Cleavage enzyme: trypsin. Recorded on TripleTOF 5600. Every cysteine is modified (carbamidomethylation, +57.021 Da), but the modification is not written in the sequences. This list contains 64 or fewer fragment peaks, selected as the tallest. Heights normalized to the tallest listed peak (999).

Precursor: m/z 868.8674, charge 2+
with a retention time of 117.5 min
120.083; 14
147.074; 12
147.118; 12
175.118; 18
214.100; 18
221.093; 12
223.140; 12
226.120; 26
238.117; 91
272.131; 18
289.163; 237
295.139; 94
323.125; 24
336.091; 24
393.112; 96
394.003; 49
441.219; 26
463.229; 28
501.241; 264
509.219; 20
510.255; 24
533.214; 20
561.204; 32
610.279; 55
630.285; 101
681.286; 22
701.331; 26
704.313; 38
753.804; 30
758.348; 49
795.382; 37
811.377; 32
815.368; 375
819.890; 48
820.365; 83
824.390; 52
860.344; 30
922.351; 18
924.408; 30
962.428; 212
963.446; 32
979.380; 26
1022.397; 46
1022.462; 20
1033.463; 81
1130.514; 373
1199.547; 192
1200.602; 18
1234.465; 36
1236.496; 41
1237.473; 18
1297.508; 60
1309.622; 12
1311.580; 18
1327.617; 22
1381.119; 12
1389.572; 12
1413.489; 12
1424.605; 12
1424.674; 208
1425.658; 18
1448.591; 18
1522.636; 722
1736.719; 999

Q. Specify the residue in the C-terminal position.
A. The residue is arginine (R).

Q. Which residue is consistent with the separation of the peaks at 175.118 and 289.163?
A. Spacing 114.045 -> asparagine (N), residue mass 114.043.

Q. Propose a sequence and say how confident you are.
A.
- DVPQS[Phospho]PAFGGAEPDNR (confidence 99%)

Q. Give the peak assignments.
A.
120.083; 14 [Imm-F]
147.074; 12 [unassigned]
147.118; 12 [unassigned]
175.118; 18 [y1]
214.100; 18 [unassigned]
221.093; 12 [unassigned]
223.140; 12 [unassigned]
226.120; 26 [int(PQ)]
238.117; 91 [unassigned]
272.131; 18 [y2-NH3]
289.163; 237 [y2]
295.139; 94 [unassigned]
323.125; 24 [unassigned]
336.091; 24 [unassigned]
393.112; 96 [unassigned]
394.003; 49 [unassigned]
441.219; 26 [unassigned]
463.229; 28 [unassigned]
501.241; 264 [y4]
509.219; 20 [unassigned]
510.255; 24 [unassigned]
533.214; 20 [unassigned]
561.204; 32 [int(PQS[Phospho]PA)]
610.279; 55 [unassigned]
630.285; 101 [y5]
681.286; 22 [unassigned]
701.331; 26 [y6]
704.313; 38 [unassigned]
753.804; 30 [unassigned]
758.348; 49 [y7]
795.382; 37 [unassigned]
811.377; 32 [unassigned]
815.368; 375 [y8]
819.890; 48 [p-H3PO4++]
820.365; 83 [unassigned]
824.390; 52 [b8-H3PO4]
860.344; 30 [p-NH3++]
922.351; 18 [unassigned]
924.408; 30 [unassigned]
962.428; 212 [y9]
963.446; 32 [unassigned]
979.380; 26 [b9]
1022.397; 46 [unassigned]
1022.462; 20 [unassigned]
1033.463; 81 [y10]
1130.514; 373 [y11]
1199.547; 192 [y12-H3PO4]
1200.602; 18 [unassigned]
1234.465; 36 [unassigned]
1236.496; 41 [b12]
1237.473; 18 [unassigned]
1297.508; 60 [y12]
1309.622; 12 [unassigned]
1311.580; 18 [unassigned]
1327.617; 22 [y13-H3PO4]
1381.119; 12 [unassigned]
1389.572; 12 [unassigned]
1413.489; 12 [unassigned]
1424.605; 12 [unassigned]
1424.674; 208 [y14-H3PO4]
1425.658; 18 [unassigned]
1448.591; 18 [b14]
1522.636; 722 [y14]
1736.719; 999 [unassigned]